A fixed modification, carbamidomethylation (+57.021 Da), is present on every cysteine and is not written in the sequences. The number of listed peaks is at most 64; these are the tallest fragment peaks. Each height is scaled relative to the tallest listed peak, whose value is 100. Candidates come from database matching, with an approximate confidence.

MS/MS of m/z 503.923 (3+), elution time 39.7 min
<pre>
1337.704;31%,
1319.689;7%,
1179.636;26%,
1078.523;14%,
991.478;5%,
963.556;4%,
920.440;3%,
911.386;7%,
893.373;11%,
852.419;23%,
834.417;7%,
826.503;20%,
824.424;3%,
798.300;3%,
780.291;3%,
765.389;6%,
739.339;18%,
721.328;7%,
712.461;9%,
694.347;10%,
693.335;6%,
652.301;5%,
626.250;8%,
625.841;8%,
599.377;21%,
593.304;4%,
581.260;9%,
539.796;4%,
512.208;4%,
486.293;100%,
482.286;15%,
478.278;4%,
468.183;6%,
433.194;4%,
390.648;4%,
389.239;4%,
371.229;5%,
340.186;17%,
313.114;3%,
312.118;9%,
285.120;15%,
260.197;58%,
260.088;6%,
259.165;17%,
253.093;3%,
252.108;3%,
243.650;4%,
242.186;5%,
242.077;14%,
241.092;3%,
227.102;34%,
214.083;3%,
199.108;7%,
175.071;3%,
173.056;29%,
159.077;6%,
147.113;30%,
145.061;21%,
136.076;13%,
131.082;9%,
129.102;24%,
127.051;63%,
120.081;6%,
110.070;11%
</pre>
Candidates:
- GDSATN[+0.9840]HNLLPEIK (0.99)
Modified residues: deamidation on N6
Explained intensity: 68%
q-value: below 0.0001
Organism: Sordaria macrospora
Neutral mass: 1508.747 Da
What each peak is:
147.11 → y(1)
260.20 → y(2)
389.24 → y(3)
486.29 → y(4)
243.65 → y(4)++
599.38 → y(5)
712.46 → y(6)
826.50 → y(7)
963.56 → y(8)
482.29 → y(8)++
539.80 → y(9)++
1179.64 → y(10)
625.84 → y(11)++
1337.70 → y(12)
173.06 → b(2)
260.09 → b(3)
798.30 → b(8)
911.39 → b(9)
129.10 → y(1)-H2O
242.19 → y(2)-H2O
371.23 → y(3)-H2O
1319.69 → y(12)-H2O
242.08 → b(3)-H2O
313.11 → b(4)-H2O
780.29 → b(8)-H2O
390.65 → b(8)-H2O++
893.37 → b(9)-H2O
145.06 → a(2)
131.08 → int. SA-CO
159.08 → int. SA
199.11 → int. PE-CO
227.10 → int. PE
252.11 → int. HN
253.09 → int. N[+0.9840]H
340.19 → int. LPE
468.18 → int. TN[+0.9840]HN
478.28 → int. HNLL
110.07 → imm H

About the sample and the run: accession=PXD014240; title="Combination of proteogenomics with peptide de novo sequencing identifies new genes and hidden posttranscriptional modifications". Biological source: Sordaria macrospora. Recorded for this sample: strain: R19027 (wild type); genotype: wild type; genome: PRJNA391581; material: mycelium; time: 7 days; medium: BMM liquid medium; method: trypsin digestion, pH 8. The peptides come from proteins digested with trypsin.